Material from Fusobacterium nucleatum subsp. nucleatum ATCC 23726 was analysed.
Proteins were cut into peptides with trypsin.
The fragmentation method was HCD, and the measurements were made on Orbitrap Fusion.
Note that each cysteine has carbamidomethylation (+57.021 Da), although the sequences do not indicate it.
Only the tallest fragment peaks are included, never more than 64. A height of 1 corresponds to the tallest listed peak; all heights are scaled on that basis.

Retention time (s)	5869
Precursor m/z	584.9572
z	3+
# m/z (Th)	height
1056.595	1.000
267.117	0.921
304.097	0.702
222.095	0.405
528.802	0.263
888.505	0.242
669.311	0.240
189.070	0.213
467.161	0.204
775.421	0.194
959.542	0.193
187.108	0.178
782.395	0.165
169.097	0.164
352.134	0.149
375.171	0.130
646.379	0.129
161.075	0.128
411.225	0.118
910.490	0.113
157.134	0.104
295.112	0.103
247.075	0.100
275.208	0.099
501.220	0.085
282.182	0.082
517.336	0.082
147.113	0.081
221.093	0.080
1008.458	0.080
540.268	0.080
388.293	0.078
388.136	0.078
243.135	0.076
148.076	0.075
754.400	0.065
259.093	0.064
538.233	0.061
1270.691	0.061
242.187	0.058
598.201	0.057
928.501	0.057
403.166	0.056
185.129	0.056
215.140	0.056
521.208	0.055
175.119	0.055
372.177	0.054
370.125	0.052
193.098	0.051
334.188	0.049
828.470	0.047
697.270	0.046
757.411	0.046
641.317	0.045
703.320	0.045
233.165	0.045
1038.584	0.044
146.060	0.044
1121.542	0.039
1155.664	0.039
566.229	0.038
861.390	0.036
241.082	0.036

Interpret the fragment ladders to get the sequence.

Taking the precursor at m/z 584.9572 with its charge of 3+, we get a neutral mass of 1751.850 Da.

y-ion series, C-terminus onward, starting at 19.018 (water plus a proton):
y1 147.113: +128.095 = K
y2 275.208: +128.095 = K
y3 388.293: +113.085 = L/I
y4 517.336: +129.043 = E
y5 646.379: +129.043 = E
y6 775.421: +129.042 = E
y7 888.505: +113.084 = L/I
y8 959.542: +71.037 = A
y9 1056.595: +97.053 = P
y10 1155.664: +99.069 = V
y11 1270.691: +115.027 = D
From: last y ion; to: whole peptide (MH+); difference: 482.17 = unidentified residues

In the b series, reading runs from the N-terminus and begins at a proton (1.007):
b2 295.112: +294.105 = a gap that fits F + M(+15.99), or M + Y (order open)
b3 352.134: +57.022 = G
b5 598.201: +246.067 = a gap that fits D + M (order open)
b6 697.270: +99.069 = V

Between the cleavages of b 352.134 and y 1270.691, by the precursor mass: 131.04 = M

Together the steps give {294.105}GMDVPALEEELKK, with each open stretch written as its mass. Leu and Ile weigh the same, so both are written L.

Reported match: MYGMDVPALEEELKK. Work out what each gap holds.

Gap 294.105 -> MY (294.104)
Whole peptide: calculated 1751.847 Da, measured 1751.850.

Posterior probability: 99%
Peaks accounted for:
  147.113 y1
  157.134 internal-AL-CO
  161.075 internal-GM-CO
  169.097 internal-PA
  185.129 internal-AL
  189.070 internal-GM
  193.098 internal-YG-CO
  215.140 internal-LE-CO
  221.093 internal-YG
  241.082 internal-EE-H2O
  242.187 internal-LK
  243.135 internal-LE
  247.075 internal-MD
  259.093 internal-EE
  267.117 a2
  275.208 y2
  282.182 internal-PAL
  295.112 b2
  304.097 internal-GMD
  352.134 b3
  370.125 internal-EEE-H2O
  372.177 internal-LEE
  388.136 internal-EEE
  388.293 y3
  403.166 internal-GMDV
  411.225 internal-PALE
  467.161 internal-YGMD
  501.220 internal-LEEE
  517.336 y4
  528.802 y9^2+
  540.268 internal-PALEE
  598.201 b5
  646.379 y5
  669.311 internal-PALEEE
  697.270 b6
  757.411 y6-H2O
  775.421 y6
  888.505 y7
  959.542 y8
  1038.584 y9-H2O
  1056.595 y9
  1155.664 y10
  1270.691 y11